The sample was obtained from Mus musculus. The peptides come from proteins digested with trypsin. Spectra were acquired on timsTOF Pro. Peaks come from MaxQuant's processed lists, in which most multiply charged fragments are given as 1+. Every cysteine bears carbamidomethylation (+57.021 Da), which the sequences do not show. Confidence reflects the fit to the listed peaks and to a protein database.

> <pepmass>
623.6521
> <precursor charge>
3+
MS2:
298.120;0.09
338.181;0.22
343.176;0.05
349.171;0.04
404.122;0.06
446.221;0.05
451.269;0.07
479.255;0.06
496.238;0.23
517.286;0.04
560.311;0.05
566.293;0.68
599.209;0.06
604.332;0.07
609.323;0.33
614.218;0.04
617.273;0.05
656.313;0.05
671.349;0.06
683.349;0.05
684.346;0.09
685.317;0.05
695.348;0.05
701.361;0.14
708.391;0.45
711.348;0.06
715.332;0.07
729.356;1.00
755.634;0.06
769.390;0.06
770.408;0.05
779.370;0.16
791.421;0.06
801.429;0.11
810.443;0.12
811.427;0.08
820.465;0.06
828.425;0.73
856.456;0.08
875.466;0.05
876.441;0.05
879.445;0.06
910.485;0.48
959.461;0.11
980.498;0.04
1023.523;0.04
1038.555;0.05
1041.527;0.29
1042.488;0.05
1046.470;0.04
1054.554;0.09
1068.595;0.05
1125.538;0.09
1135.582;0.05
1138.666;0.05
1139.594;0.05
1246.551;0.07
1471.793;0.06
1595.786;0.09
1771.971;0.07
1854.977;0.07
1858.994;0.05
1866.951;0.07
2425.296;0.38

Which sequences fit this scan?
SHLLDYVMTTVLFSDK
Probability: 99%

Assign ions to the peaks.
| m/z | ion |
|---|---|
| 338.181 | b3 |
| 349.171 | y3 |
| 451.269 | b4 |
| 496.238 | y4 |
| 566.293 | b5 |
| 609.323 | y5 |
| 701.361 | a6 |
| 708.391 | y6 |
| 711.348 | b6-H2O |
| 729.356 | b6 |
| 791.421 | y7-H2O |
| 828.425 | b7 |
| 910.485 | y8 |
| 959.461 | b8 |
| 1023.523 | y9-H2O |
| 1041.527 | y9 |

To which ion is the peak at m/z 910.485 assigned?
m/z 910.485 is labelled y8, which refers to the last 8 residues (TTVLFSDK), charge 1+.

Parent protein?
Pachytene checkpoint protein 2 homolog (Trip13, Q3UA06), residues 147 to 162.

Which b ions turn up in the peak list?
b3, b4, b5, b6, b7 and b8.

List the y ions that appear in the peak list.
y3, y4, y5, y6, y8 and y9.